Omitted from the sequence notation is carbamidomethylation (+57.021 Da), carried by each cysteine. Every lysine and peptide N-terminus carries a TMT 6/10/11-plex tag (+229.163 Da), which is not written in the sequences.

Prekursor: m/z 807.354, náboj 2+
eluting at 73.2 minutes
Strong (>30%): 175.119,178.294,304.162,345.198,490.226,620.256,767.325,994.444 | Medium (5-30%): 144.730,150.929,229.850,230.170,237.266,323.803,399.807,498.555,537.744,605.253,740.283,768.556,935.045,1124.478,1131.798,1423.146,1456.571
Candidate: DCDFLEDGEER, probability 99%
Mods: only the fixed ones
Formula: C63[13C]4H101N16[15N]O27S
Monoisotopic mass: 1612.6878 Da
Bonds covered: 7 of 10
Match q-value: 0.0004
Organism: Mus musculus
Neutral mass: 1612.693 Da
Residues the ladder does not order: C2-D3, L5-E6, G8-E9
Fragment assignments:
- 175.119: y1
- 304.162: y2
- 490.226: y4
- 605.253: y5
- 994.444: y8
- 345.198: b1
- 620.256: b3
- 767.325: b4
- 1124.478: b7
- 230.170: whole tag

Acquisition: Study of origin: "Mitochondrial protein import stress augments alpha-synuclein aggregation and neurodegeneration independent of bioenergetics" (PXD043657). In terms of species, the sample is from Mus musculus. Recorded for this sample: material: spinal cord, Triton X-100 insoluble fraction; extract: 0.5% Triton X-100 insoluble fraction. Enzyme used for proteolysis: trypsin. Measured on Orbitrap Fusion Lumos.